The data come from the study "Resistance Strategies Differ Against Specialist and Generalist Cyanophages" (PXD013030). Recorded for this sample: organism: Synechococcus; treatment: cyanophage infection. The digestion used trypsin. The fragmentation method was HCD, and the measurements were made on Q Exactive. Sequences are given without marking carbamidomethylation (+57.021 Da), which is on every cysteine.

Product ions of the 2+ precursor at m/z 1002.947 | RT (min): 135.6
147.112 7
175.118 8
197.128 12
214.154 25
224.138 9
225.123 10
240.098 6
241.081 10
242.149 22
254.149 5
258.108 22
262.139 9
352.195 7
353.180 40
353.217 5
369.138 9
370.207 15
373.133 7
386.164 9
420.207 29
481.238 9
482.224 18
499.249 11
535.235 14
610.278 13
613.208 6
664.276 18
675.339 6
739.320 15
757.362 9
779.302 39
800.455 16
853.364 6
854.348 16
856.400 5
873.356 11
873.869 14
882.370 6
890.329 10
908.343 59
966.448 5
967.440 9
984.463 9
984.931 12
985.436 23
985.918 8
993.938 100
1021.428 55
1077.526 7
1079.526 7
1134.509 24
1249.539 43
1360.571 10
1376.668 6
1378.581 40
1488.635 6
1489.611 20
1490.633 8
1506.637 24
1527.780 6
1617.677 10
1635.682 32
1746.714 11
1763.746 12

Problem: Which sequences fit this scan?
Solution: QLQEQEDLLEDEDGTDK (secure, 99%)

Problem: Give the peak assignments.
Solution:
ion	m/z
y1	147.11
a2	214.15
b2-H2O	224.14
b2-NH3	225.12
int(QE-H2O)	240.10
b2	242.15
int(QE)	258.11
y2	262.14
b3-H2O	352.20
b3-NH3	353.18
b3	370.21
int(QED)	373.13
int(QEQ)	386.16
y4	420.21
b4-H2O	481.24
b4-NH3	482.22
b4	499.25
y5	535.24
b5-NH3	610.28
y6	664.28
b6-NH3	739.32
y7	779.30
b7-H2O	853.36
b7-NH3	854.35
y15(2+)	882.37
y8-H2O	890.33
y8	908.34
b8-H2O	966.45
b8-NH3	967.44
b8	984.46
parent-H2O(2+)	993.94
y9	1021.43
b9-H2O	1079.53
y10	1134.51
y11	1249.54
y12-H2O	1360.57
y12	1378.58
y13-H2O	1488.64
y13-NH3	1489.61
y13	1506.64
y14-H2O	1617.68
y14	1635.68
y15-NH3	1746.71
y15	1763.75